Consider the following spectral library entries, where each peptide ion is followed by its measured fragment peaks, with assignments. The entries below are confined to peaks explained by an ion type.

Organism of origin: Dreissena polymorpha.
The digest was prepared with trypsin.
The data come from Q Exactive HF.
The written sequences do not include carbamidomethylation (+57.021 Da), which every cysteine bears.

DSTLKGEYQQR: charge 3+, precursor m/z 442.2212
908.454   28.6 [y(7)]
780.364   100.0 [y(6)]
763.333   9.5 [y(6)-NH3]
762.348   5.7 [y(6)-H2O]
723.341   5.3 [y(5)]
594.299   21.3 [y(4)]
454.734   27.0 [y(7)++]
446.218   7.6 [y(7)-NH3++]
431.234   21.3 [y(3)]
414.210   16.0 [y(3)-NH3]
303.177   34.7 [y(2)]
286.150   9.5 [y(2)-NH3]
203.066   16.5 [b(2)]
185.056   5.7 [b(2)-H2O]
175.119   36.1 [y(1)]
175.071   60.9 [a(2)]
136.076   59.7 [Y immonium]
102.055   6.7 [E immonium]
101.071   8.3 [Q immonium]
Estimated confidence: 99%

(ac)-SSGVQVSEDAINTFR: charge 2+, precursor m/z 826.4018
1279.626   31.8 [y(11)]
1262.603   20.1 [y(11)-NH3]
1261.608   8.8 [y(11)-H2O]
1151.568   42.4 [y(10)]
1133.563   6.2 [y(10)-H2O]
1052.500   100.0 [y(9)]
1034.489   5.8 [y(9)-H2O]
965.471   17.2 [y(8)]
836.423   20.9 [y(7)]
721.398   30.5 [y(6)]
650.362   9.2 [y(5)]
600.299   9.6 [b(6)]
537.278   22.3 [y(4)]
520.251   5.1 [y(4)-NH3]
501.230   8.4 [b(5)]
423.238   6.9 [y(3)]
373.171   49.5 [b(4)]
372.186   7.4 [internal SGVQ]
355.161   5.4 [b(4)-H2O]
345.176   17.5 [a(4)]
322.188   6.7 [y(2)]
274.103   66.1 [b(3)]
256.092   54.7 [b(3)-H2O]
244.128   5.9 [internal SGV]
228.134   15.7 [internal VQ]
200.139   8.7 [internal VQ-CO]
199.072   9.3 [b(2)-H2O]
175.119   16.6 [y(1)]
130.050   5.5 [b(1)]
120.081   13.7 [F immonium]
Estimated confidence: 99%

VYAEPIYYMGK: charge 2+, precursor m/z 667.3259
1071.527   10.8 [y(9)]
871.439   29.6 [y(7)]
661.303   19.8 [y(5)]
537.272   12.3 [internal PIYY]
498.238   20.8 [y(4)]
374.207   16.7 [internal PIY]
335.175   13.9 [y(3)]
334.177   16.5 [b(3)]
327.134   9.1 [internal YY]
263.139   42.6 [b(2)]
235.144   67.2 [a(2)]
211.144   17.3 [internal PI]
204.135   12.3 [y(2)]
183.149   14.3 [internal PI-CO]
147.113   11.0 [y(1)]
136.076   100.0 [Y immonium]
129.102   32.3 [y(1)-H2O]
102.055   9.3 [E immonium]
Estimated confidence: 99%

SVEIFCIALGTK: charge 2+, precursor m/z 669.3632
1151.602   11.5 [y(10)]
1022.561   13.6 [y(9)]
909.486   37.4 [y(8)]
762.419   19.7 [y(7)]
602.390   9.4 [y(6)]
492.228   6.8 [internal FCIA]
489.305   19.9 [y(5)]
421.192   7.8 [internal IFC]
418.268   16.1 [y(4)]
345.160   7.9 [internal CIA]
316.150   37.3 [b(3)]
308.107   8.3 [internal FC]
305.182   16.4 [y(3)]
243.134   6.1 [internal EI]
215.139   18.2 [internal EI-CO]
187.108   61.3 [b(2)]
159.113   100.0 [a(2)]
147.112   9.5 [y(1)]
129.102   21.0 [y(1)-H2O]
120.081   35.6 [F immonium]
102.055   9.5 [E immonium]
Estimated confidence: 99%